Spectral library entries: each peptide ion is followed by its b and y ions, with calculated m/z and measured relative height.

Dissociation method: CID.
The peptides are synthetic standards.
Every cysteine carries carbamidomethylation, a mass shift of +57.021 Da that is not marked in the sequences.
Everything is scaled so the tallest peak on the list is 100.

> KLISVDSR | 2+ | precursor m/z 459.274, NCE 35
(175.119,1%) y1
(242.186,6%) b2
(262.151,100%) y2
(271.189,1%) b5²⁺
(282.143,1%) y5²⁺
(338.685,4%) y6²⁺
(355.270,7%) b3
(377.178,3%) y3
(395.227,1%) y7²⁺
(442.302,2%) b4
(476.246,4%) y4
(541.371,2%) b5
(563.278,24%) y5
(656.398,89%) b6
(676.362,49%) y6
(743.430,1%) b7
(789.446,39%) y7

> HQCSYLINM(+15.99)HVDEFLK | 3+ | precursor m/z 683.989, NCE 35
(204.136,1%) y3²⁺
(213.581,1%) b3²⁺
(257.097,1%) b4²⁺
(260.197,7%) y2
(266.125,19%) b2
(326.171,1%) y5²⁺
(338.629,1%) b5²⁺
(395.171,4%) b6²⁺
(407.265,20%) y3
(426.155,3%) b3
(444.235,12%) y7²⁺
(451.713,3%) b7²⁺
(508.735,3%) b8²⁺
(513.187,5%) b4
(517.752,8%) y8²⁺
(536.308,37%) y4
(574.774,22%) y9²⁺
(582.252,15%) b9²⁺
(631.316,26%) y10²⁺
(651.335,100%) y5
(676.251,18%) b5
(687.858,6%) y11²⁺
(700.316,16%) b11²⁺
(750.403,40%) y6
(757.829,52%) b12²⁺
(769.390,7%) y12²⁺
(789.335,57%) b6
(812.906,26%) y13²⁺
(822.351,50%) b13²⁺
(887.462,55%) y7
(892.921,98%) y14²⁺
(895.885,65%) b14²⁺
(902.419,38%) b7
(952.427,57%) b15²⁺
(956.950,36%) y15²⁺
(1016.462,14%) b8
(1034.498,11%) y8
(1148.541,26%) y9
(1163.497,9%) b9
(1261.625,7%) y10
(1300.556,1%) b10
(1374.709,2%) y11
(1399.625,1%) b11
(1537.772,1%) y12
(1624.804,1%) y13
(1784.835,1%) y14
(1790.762,1%) b14

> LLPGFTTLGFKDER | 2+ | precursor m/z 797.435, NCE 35
(227.175,1%) b2
(304.162,13%) y2
(324.228,1%) b3
(381.250,1%) b4
(419.188,1%) y3
(432.732,1%) y7²⁺
(483.256,1%) y8²⁺
(528.318,1%) b5
(533.780,1%) y9²⁺
(547.283,1%) y4
(588.345,1%) b11²⁺
(607.314,1%) y10²⁺
(629.366,1%) b6
(635.825,1%) y11²⁺
(684.351,100%) y12²⁺
(694.352,1%) y5
(710.380,1%) b13²⁺
(730.413,1%) b7
(740.893,3%) y13²⁺
(751.373,6%) y6
(843.497,1%) b8
(864.457,2%) y7
(900.519,1%) b9
(965.505,3%) y8
(1047.587,1%) b10
(1066.553,4%) y9
(1175.682,1%) b11
(1213.621,1%) y10
(1270.643,1%) y11
(1290.709,7%) b12
(1367.695,4%) y12
(1419.752,1%) b13
(1480.779,1%) y13

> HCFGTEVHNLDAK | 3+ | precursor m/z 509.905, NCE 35
(147.113,1%) y1
(167.092,1%) y3²⁺
(218.150,19%) y2
(223.086,1%) b3²⁺
(251.597,1%) b4²⁺
(298.097,4%) b2
(302.121,1%) b5²⁺
(333.177,1%) y3
(349.185,2%) y6²⁺
(366.642,1%) b6²⁺
(398.719,5%) y7²⁺
(416.176,1%) b7²⁺
(445.165,1%) b3
(446.261,1%) y4
(463.241,1%) y8²⁺
(484.706,3%) b8²⁺
(502.187,1%) b4
(541.727,4%) b9²⁺
(542.275,4%) y10²⁺
(560.304,4%) y5
(598.269,3%) b10²⁺
(603.234,1%) b5
(615.809,4%) y11²⁺
(655.783,100%) b11²⁺
(691.301,4%) b12²⁺
(695.825,9%) y12²⁺
(697.363,6%) y6
(732.277,7%) b6
(796.431,1%) y7
(831.345,5%) b7
(925.474,1%) y8
(968.404,1%) b8
(1026.521,1%) y9
(1082.447,1%) b9
(1083.543,1%) y10

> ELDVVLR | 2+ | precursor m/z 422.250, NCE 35
(175.119,10%) y1
(243.134,3%) b2
(288.203,53%) y2
(301.187,3%) y5²⁺
(358.161,1%) b3
(387.271,100%) y3
(457.229,2%) b4
(486.340,6%) y4
(556.298,1%) b5
(601.367,13%) y5
(669.382,1%) b6
(714.451,1%) y6

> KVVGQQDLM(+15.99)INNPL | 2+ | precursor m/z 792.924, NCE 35
(228.171,1%) b2
(229.155,20%) y2
(327.239,8%) b3
(343.198,15%) y3
(378.206,1%) b7²⁺
(384.261,1%) b4
(457.241,11%) y4
(508.266,2%) b9²⁺
(512.319,8%) b5
(570.325,14%) y5
(621.829,7%) b11²⁺
(640.378,15%) b6
(678.851,58%) b12²⁺
(717.360,23%) y6
(727.377,35%) b13²⁺
(755.405,10%) b7
(830.444,7%) y7
(868.489,27%) b8
(945.471,7%) y8
(1015.524,40%) b9
(1073.530,9%) y9
(1128.608,39%) b10
(1201.588,2%) y10
(1242.651,34%) b11
(1258.610,17%) y11
(1356.694,100%) b12
(1357.678,80%) y12
(1453.747,1%) b13

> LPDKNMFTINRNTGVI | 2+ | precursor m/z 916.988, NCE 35
(326.171,2%) b3
(389.239,1%) y4
(443.759,1%) y8²⁺
(454.266,4%) b4
(474.236,2%) b8²⁺
(494.283,1%) y9²⁺
(503.282,1%) y5
(568.309,2%) b5
(633.337,1%) y11²⁺
(659.383,7%) y6
(665.850,2%) b11²⁺
(690.359,1%) y12²⁺
(699.349,8%) b6
(722.872,2%) b12²⁺
(754.406,28%) y13²⁺
(773.396,31%) b13²⁺
(773.426,31%) y7
(801.906,6%) b14²⁺
(811.920,7%) y14²⁺
(846.418,11%) b7
(851.441,100%) b15²⁺
(860.446,35%) y15²⁺
(886.510,14%) y8
(947.466,4%) b8
(987.558,18%) y9
(1060.550,8%) b9
(1134.627,18%) y10
(1174.593,2%) b10
(1265.667,11%) y11
(1330.694,2%) b11
(1379.710,16%) y12
(1444.737,1%) b12
(1507.805,2%) y13
(1602.806,1%) b14
(1622.832,2%) y14

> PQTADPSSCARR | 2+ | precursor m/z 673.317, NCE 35
(226.119,7%) b2
(327.166,3%) b3
(368.680,1%) y6²⁺
(398.203,3%) b4
(402.257,2%) y3
(417.206,53%) y7²⁺
(474.719,1%) y8²⁺
(510.238,1%) y9²⁺
(513.230,90%) b5
(560.762,2%) y10²⁺
(562.288,2%) y4
(586.262,3%) b11²⁺
(610.283,2%) b6
(624.791,5%) y11²⁺
(649.320,2%) y5
(697.315,1%) b7
(736.352,1%) y6
(784.347,1%) b8
(833.405,100%) y7
(944.378,1%) b9
(948.432,1%) y8
(1015.415,1%) b10
(1019.469,1%) y9
(1120.516,1%) y10
(1171.516,6%) b11

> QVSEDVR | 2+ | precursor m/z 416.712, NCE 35
(175.119,100%) y1
(228.134,14%) b2
(274.187,86%) y2
(303.148,63%) y5²⁺
(315.166,3%) b3
(352.682,7%) y6²⁺
(389.214,75%) y3
(444.209,2%) b4
(518.257,25%) y4
(559.236,54%) b5
(605.289,46%) y5
(658.304,48%) b6
(704.357,3%) y6

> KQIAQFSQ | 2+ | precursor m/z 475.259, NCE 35
(147.076,21%) y1
(221.145,1%) b4²⁺
(234.108,36%) y2
(257.161,4%) b2
(285.174,1%) b5²⁺
(358.708,2%) b6²⁺
(370.245,56%) b3
(381.177,84%) y3
(402.224,11%) b7²⁺
(441.282,36%) b4
(509.235,28%) y4
(569.341,100%) b5
(580.273,53%) y5
(693.357,14%) y6
(716.409,64%) b6
(803.441,73%) b7
(821.415,2%) y7

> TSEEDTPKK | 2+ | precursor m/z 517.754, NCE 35
(147.113,1%) y1
(189.087,21%) b2
(237.158,1%) y4²⁺
(275.208,7%) y2
(294.671,1%) y5²⁺
(318.130,7%) b3
(359.193,2%) y6²⁺
(372.261,36%) y3
(423.714,28%) y7²⁺
(444.701,2%) b8²⁺
(447.172,9%) b4
(467.230,37%) y8²⁺
(473.308,100%) y4
(562.199,48%) b5
(588.335,29%) y5
(663.247,16%) b6
(717.378,52%) y6
(760.300,2%) b7
(846.420,82%) y7
(888.395,13%) b8
(933.452,9%) y8